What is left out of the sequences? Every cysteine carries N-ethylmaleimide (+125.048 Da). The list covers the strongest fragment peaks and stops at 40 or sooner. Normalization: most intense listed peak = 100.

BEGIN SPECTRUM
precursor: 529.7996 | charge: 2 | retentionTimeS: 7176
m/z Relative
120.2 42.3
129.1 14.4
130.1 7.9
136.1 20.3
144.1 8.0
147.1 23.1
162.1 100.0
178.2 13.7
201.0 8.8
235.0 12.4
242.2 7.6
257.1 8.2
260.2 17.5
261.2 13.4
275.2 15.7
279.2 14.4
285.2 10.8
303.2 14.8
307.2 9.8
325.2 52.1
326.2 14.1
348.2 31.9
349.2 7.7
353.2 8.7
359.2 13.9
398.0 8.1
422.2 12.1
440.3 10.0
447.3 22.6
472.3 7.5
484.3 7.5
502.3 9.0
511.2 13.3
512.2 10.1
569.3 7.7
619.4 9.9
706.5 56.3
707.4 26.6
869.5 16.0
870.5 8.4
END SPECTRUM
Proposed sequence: (ac)-FYSFLVLK (85%)
Modifications: acetylation on the N-terminus; Chemical formula: C55H79N9O12; Backbone bonds with an ion: 7 of 7; Precursor neutral mass: 1057.585 Da; Stretches of unproven order: none
Peaks accounted for:
imm. F 120.2
y1-H2O 129.1
imm. Y 136.1
y1 147.1
a1 162.1
y2-H2O 242.2
y2 260.2
a2 325.2
b2 353.2
y3 359.2
b3-H2O 422.2
b3 440.3
y4 472.3
b4-H2O 569.3
y5 619.4
y6 706.5
y6 M+1 707.4
y7 869.5
y7 M+1 870.5

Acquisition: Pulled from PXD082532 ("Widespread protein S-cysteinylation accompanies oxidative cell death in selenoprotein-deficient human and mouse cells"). Organisms in this study: Homo sapiens and Mus musculus. In situ TCA precipitation, lysis with NEM thiol blocking, acetone re-precipitation, in-gel trypsin digestion; C18 nanoLC 130-min gradient, Orbitrap Fusion Lumos with FAIMS (-40/-55/-70 V), DDA with HCD and ion-trap MS2. Sample conditions: extract: in-gel tryptic digest. Digested with trypsin. Instrument used: Orbitrap Fusion Lumos. Fragmentation used: HCD. Expect fragment mass errors of up to 0.5 m/z.